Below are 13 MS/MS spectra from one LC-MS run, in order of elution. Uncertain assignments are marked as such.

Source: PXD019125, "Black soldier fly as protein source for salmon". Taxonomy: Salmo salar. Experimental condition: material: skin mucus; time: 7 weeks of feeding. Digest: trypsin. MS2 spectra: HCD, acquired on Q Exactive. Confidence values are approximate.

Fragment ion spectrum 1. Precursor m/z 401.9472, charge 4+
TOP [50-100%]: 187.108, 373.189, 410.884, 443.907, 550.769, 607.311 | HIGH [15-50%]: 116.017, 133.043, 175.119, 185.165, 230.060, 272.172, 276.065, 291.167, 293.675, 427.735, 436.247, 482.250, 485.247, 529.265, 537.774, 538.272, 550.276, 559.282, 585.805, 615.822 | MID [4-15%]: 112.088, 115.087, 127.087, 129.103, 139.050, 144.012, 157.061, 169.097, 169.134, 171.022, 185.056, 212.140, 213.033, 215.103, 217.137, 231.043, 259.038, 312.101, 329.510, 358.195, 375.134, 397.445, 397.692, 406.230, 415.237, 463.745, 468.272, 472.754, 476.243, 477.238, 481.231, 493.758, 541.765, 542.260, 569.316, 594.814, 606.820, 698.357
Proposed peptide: C(+57.02)DVIMDRETGRPR, firm
PTMs: carbamidomethylation on C1
Mass error: +2.4 ppm
Intensity explained: 71%
Bond coverage: 10 of 12
Interpreted peaks: 175.119: y1, 272.172: y2, 293.675: y5 2+, 358.195: y6 2+, 436.247: y7 2+, 291.167: y7 3+, 493.758: y8 2+, 329.510: y8 3+, 559.282: y9 2+, 373.189: y9 3+, 615.822: y10 2+, 410.884: y10 3+, 443.907: y11 3+, 482.250: y12 3+, 276.065: b2, 375.134: b3, 468.272: y4-NH3, 569.316: y5-NH3, 698.357: y6-NH3, 427.735: y7-NH3 2+, 485.247: y8-NH3 2+, 550.276: y9-H2O 2+, 550.769: y9-NH3 2+, 606.820: y10-H2O 2+, 607.311: y10-NH3 2+, 133.043: a1, 397.445: p-H2O 4+, 397.692: p-NH3 4+, 187.108: int DV-CO, 215.103: int DV, 112.088: imm(R-NH3)

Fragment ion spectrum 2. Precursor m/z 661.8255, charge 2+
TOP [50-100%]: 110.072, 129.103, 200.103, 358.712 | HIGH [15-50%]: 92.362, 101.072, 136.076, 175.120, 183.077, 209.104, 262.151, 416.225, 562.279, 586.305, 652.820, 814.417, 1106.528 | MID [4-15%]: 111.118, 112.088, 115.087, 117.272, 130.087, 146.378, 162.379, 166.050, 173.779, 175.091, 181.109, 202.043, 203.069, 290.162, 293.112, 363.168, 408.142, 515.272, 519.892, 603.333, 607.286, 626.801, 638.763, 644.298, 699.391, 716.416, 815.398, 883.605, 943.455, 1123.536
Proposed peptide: AQYEDIANRSR, firm
PTMs: none
Mass error: -0.8 ppm
Intensity explained: 63%
Bond coverage: 7 of 10
Interpreted peaks: 175.120: y1, 262.151: y2, 603.333: y5, 716.416: y6, 358.712: y6 2+, 416.225: y7 2+, 562.279: y9 2+, 200.103: b2, 363.168: b3, 515.272: y4-NH3, 586.305: y5-NH3, 699.391: y6-NH3, 814.417: y7-NH3, 943.455: y8-NH3, 1106.528: y9-NH3, 183.077: b2-NH3, 652.820: p-H2O 2+, 293.112: int YE, 408.142: int YED, 101.072: imm(Q), 112.088: imm(R-NH3), 136.076: imm(Y)

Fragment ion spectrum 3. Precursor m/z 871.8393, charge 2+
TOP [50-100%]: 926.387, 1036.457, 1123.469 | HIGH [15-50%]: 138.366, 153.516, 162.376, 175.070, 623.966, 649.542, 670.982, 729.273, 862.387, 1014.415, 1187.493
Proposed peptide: SSMSYSSSGGGGGTMSM(+15.99)R, speculative / SSMSYSSSGGGGGTM(+15.99)SMR, speculative
Interpreted peaks for the first candidate: 926.387: y10, 1187.493: y13, 175.070: b2, 862.387: y10-CH4SO

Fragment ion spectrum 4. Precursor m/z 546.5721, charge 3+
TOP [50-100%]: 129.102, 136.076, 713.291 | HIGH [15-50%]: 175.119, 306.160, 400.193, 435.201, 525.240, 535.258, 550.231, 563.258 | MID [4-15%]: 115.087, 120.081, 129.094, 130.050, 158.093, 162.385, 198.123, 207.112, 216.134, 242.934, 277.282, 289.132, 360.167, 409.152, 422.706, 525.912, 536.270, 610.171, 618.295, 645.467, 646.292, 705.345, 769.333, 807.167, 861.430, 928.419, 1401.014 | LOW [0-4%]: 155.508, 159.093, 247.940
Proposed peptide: (+42.01)-SRNYM(+15.99)SKYDEMR, firm
PTMs: acetylation on the N-terminus and oxidation on M5
Mass error: -1.8 ppm
Intensity explained: 67%
Bond coverage: 9 of 11
Protein: Mannose-specific lectin (LOC106597230, A0A1S3QW80)
Interpreted peaks: 175.119: y1, 306.160: y2, 435.201: y3, 550.231: y4, 713.291: y5, 928.419: y7, 130.050: b1, 400.193: b3, 563.258: b4, 158.093: y1-NH3, 289.132: y2-NH3, 646.292: b5-CH4SO, 535.258: a4, 525.240: p-CH4SO 3+, 198.123: int SK-H2O, 216.134: int SK, 136.076: imm(Y)

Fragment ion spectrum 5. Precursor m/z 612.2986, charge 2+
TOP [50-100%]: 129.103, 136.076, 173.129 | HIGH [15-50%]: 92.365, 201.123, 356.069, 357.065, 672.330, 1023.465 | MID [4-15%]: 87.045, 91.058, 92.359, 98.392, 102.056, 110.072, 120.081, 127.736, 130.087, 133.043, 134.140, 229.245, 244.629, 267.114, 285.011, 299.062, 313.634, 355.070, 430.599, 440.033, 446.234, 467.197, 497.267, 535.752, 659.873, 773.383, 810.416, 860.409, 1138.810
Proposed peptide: TVYSTPESPSR, firm
PTMs: none
Mass error: -0.3 ppm
Intensity explained: 47%
Bond coverage: 5 of 10
Protein: Sciellin isoform X1 (scel, A0A1S3NV31)
Interpreted peaks: 446.234: y4, 672.330: y6, 773.383: y7, 860.409: y8, 1023.465: y9, 201.123: b2, 173.129: a2, 102.056: imm(E), 136.076: imm(Y)

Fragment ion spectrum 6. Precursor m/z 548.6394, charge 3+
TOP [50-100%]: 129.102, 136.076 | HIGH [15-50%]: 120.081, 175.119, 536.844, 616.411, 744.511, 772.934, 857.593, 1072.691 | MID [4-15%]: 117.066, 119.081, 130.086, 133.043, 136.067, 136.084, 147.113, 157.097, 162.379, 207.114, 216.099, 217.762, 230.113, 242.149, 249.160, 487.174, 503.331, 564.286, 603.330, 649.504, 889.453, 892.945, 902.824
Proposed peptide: VGDNADSQIKLSLKR, firm
PTMs: none
Mass error: -2.3 ppm
Intensity explained: 57%
Bond coverage: 8 of 14
Interpreted peaks: 175.119: y1, 503.331: y4, 616.411: y5, 744.511: y6, 857.593: y7, 1072.691: y9, 536.844: y9 2+, 772.934: y14 2+, 157.097: b2, 129.102: a2, 216.099: int SQ, 242.149: int QI

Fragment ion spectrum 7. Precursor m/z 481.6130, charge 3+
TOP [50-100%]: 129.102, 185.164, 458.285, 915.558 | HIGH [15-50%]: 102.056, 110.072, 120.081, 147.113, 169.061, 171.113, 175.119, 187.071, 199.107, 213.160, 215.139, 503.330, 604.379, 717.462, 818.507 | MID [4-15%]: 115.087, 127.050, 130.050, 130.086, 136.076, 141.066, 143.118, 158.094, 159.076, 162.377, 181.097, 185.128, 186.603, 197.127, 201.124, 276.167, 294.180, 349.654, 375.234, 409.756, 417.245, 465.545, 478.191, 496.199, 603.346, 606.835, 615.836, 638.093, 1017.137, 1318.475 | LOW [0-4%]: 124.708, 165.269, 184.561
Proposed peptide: VIEGEPTITKVTR, firm
PTMs: none
Mass error: +2.2 ppm
Intensity explained: 69%
Bond coverage: 9 of 12
Protein: Periostin isoform X1 (LOC106581008, A0A1S3NRT7)
Interpreted peaks: 175.119: y1, 276.167: y2, 375.234: y3, 503.330: y4, 604.379: y5, 717.462: y6, 818.507: y7, 409.756: y7 2+, 915.558: y8, 458.285: y8 2+, 615.836: y11 2+, 213.160: b2, 158.094: y1-NH3, 294.180: y5-NH3 2+, 606.835: y11-H2O 2+, 185.164: a2, 159.076: int EG-CO, 169.061: int EG-H2O, 171.113: int PT-CO, 181.097: int PT-H2O, 187.071: int EG, 197.127: int TI-H2O, 199.107: int PT, 201.124: int VT, 215.139: int TI, 102.056: imm(E)

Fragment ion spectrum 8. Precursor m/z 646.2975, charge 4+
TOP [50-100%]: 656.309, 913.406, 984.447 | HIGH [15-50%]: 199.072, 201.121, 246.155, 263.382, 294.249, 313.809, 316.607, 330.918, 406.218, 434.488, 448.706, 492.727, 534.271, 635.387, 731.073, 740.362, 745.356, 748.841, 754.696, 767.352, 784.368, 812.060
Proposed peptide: SAKHWELTGEGC(+57.02)EIAEQGSHEAR, tentative
Interpreted peaks: 246.155: y2, 656.309: y6, 784.368: y7, 913.406: y8, 984.447: y9, 492.727: y9 2+, 406.218: b4-H2O

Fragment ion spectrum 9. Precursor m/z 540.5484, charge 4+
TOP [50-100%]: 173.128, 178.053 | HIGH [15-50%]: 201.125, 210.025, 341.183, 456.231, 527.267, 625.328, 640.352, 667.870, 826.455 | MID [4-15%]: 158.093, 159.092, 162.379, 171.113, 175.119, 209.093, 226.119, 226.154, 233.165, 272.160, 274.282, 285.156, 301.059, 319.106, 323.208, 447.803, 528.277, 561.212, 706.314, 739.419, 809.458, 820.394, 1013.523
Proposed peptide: SLAVNPKDPPKWSVLAGHSR, good
PTMs: none
Mass error: -0.1 ppm
Intensity explained: 64%
Bond coverage: 9 of 19
Protein: Talin-1 isoform X1 (tln1, A0ABM3CSR7)
Interpreted peaks: 175.119: y1, 456.231: y4, 527.267: y5, 640.352: y6, 739.419: y7, 826.455: y8, 667.870: y12 2+, 201.125: b2, 272.160: b3, 158.093: y1-NH3, 173.128: a2, 171.113: int AV, 226.154: int PK, 285.156: int AVN, 323.208: int PPK, 341.183: int PKD, 159.092: imm(W)

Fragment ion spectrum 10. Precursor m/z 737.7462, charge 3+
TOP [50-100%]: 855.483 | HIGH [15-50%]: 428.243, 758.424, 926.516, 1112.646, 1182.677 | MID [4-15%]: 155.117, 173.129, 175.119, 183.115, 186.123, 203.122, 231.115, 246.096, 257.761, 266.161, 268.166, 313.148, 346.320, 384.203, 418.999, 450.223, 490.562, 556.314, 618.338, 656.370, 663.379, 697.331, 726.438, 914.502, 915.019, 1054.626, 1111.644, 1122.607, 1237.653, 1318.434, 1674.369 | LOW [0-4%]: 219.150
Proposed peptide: VFHKEFQIAGKAPGLQVWR, good
PTMs: none
Mass error: +2.5 ppm
Intensity explained: 65%
Bond coverage: 8 of 18
Protein: Gelsolin (LOC106584171, A0A1S3PAL0)
Interpreted peaks: 175.119: y1, 758.424: y6, 855.483: y7, 428.243: y7 2+, 926.516: y8, 1054.626: y9, 1111.644: y10, 556.314: y10 2+, 1182.677: y11, 914.502: y16 2+, 384.203: b3, 450.223: b7-NH3 2+, 219.150: a2, 186.123: int GK, 266.161: int HK, 268.166: int PGL

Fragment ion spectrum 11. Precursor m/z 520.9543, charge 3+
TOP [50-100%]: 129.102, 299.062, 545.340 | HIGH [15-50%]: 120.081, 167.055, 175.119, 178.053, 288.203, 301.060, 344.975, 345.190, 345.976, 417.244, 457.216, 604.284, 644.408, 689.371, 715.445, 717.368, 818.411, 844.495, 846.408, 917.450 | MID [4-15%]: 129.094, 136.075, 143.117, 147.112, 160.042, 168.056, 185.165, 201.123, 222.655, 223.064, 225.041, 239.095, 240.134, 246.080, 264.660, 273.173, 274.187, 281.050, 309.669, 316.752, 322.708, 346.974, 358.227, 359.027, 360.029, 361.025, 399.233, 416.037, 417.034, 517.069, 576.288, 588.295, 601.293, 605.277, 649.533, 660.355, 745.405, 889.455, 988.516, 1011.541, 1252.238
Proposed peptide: AGGRDFLEAVKELR, firm
PTMs: none
Mass error: -0.6 ppm
Intensity explained: 51%
Bond coverage: 10 of 13
Protein: Core histone macro-H2A (H2AW, B9EN25)
Interpreted peaks: 175.119: y1, 288.203: y2, 417.244: y3, 545.340: y4, 273.173: y4 2+, 644.408: y5, 322.708: y5 2+, 715.445: y6, 358.227: y6 2+, 844.495: y7, 745.405: y13 2+, 457.216: b5, 604.284: b6, 717.368: b7, 846.408: b8, 917.450: b9, 399.233: y3-H2O, 264.660: y4-NH3 2+, 576.288: a6, 689.371: a7, 818.411: a8, 889.455: a9, 120.081: imm(F)

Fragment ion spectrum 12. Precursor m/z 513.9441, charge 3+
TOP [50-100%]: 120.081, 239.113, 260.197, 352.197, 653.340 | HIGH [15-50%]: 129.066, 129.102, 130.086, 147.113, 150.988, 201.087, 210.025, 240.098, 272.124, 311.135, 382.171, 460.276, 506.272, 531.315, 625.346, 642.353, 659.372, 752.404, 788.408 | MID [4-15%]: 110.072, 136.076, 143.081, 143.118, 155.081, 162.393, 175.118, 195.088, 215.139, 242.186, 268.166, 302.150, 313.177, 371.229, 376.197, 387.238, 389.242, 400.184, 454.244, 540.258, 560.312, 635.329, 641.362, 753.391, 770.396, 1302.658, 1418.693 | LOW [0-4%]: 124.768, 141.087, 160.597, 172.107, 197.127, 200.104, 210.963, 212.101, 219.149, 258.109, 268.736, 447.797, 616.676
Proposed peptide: THLPGFVEQAAELK, firm
PTMs: none
Mass error: +0.8 ppm
Intensity explained: 73%
Bond coverage: 11 of 13
Interpreted peaks: 147.113: y1, 260.197: y2, 389.242: y3, 460.276: y4, 531.315: y5, 659.372: y6, 788.408: y7, 239.113: b2, 352.197: b3, 506.272: b5, 653.340: b6, 752.404: b7, 129.102: y1-H2O, 130.086: y1-NH3, 242.186: y2-H2O, 371.229: y3-H2O, 641.362: y6-H2O, 635.329: b6-H2O, 625.346: a6, 143.081: int AA, 155.081: int PG, 172.107: int QA-CO, 200.104: int QA, 201.087: int AE, 240.098: int EQ-H2O, 258.109: int EQ, 268.166: int LPG, 272.124: int AAE, 302.150: int PGF, 400.184: int EQAA, 110.072: imm(H), 120.081: imm(F)

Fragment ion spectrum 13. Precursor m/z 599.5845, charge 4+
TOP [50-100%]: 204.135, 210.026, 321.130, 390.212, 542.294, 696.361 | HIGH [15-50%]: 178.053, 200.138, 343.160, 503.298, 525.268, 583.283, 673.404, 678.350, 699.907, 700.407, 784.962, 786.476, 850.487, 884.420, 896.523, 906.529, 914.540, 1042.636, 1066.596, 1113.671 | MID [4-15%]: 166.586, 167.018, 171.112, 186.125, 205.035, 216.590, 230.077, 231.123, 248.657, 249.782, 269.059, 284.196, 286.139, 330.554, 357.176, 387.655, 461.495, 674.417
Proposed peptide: IKADNPGMGIGDIAKQLGLLWGK, firm
PTMs: none
Mass error: -0.2 ppm
Intensity explained: 63%
Bond coverage: 13 of 22
Interpreted peaks: 204.135: y2, 390.212: y3, 503.298: y4, 673.404: y6, 786.476: y7, 914.540: y8, 1042.636: y9, 1113.671: y10, 699.907: y13 2+, 784.962: y15 2+, 850.487: y16 2+, 542.294: b5, 696.361: b7, 884.420: b9, 186.125: y2-H2O, 525.268: b5-NH3, 678.350: b7-H2O, 171.112: int GI, 200.138: int KA, 230.077: int DN, 284.196: int LGL, 286.139: int IGD, 343.160: int GIGD, 357.176: int GDIA